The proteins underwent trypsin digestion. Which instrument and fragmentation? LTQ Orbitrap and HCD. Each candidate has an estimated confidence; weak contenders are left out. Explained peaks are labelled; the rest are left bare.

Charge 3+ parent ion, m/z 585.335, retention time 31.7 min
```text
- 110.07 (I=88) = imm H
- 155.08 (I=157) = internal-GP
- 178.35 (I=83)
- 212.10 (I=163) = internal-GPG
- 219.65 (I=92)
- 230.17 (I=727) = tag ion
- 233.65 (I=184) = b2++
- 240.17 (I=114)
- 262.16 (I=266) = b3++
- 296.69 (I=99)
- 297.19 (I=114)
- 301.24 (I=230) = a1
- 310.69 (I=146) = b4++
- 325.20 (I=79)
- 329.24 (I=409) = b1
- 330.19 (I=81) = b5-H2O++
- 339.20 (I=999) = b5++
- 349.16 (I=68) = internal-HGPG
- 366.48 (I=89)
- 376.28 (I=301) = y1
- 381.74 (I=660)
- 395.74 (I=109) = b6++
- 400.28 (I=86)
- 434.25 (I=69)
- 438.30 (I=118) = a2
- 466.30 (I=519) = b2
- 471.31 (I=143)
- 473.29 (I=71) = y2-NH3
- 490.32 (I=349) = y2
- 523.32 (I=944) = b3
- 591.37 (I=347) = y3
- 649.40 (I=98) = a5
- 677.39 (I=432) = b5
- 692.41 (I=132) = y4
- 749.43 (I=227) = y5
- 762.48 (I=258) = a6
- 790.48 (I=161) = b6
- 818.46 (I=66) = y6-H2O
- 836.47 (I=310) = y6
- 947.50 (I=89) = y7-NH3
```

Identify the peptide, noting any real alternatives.
(tmt)-VHGPGIQSGTTNK(tmt), almost certain

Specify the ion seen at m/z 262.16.
m/z 262.16: b3++, the first 3 residues (VHG), charge 2+.

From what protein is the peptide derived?
Filamin-A (FLNA, P21333, Homo sapiens), residues 1360 to 1372; number of other genes with the same peptide: 1.

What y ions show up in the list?
y1, y2, y3, y4, y5 and y6.

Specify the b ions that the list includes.
b1, b2, b3, b4, b5 and b6.